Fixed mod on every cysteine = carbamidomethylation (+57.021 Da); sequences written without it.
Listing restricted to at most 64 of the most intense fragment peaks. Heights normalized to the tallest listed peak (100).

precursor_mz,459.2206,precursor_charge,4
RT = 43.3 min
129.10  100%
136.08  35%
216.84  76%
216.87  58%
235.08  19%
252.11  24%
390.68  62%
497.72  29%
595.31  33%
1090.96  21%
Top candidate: NHLYHDMTNLPSYTK, probability 0.60; other, probability 0.40
Peaks accounted for:
y1-H2O	129.10
imm. Y	136.08
b2-NH3	235.08
b2	252.11
b6^2+	390.68
b8-H2O^2+	497.72
y5	595.31

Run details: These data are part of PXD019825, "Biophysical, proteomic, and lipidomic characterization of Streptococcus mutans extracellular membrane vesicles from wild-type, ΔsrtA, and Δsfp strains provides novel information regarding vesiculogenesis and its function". Organism(s): Streptococcus mutans serotype C. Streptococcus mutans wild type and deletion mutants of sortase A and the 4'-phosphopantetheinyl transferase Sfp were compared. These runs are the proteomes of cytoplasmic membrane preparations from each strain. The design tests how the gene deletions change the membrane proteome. Recorded for this sample: material: cytoplasmic membrane; medium: Terleckyj defined medium; genotype: srtA deletion. The enzyme used for digestion was trypsin. The mass spectrometer was Q Exactive HF.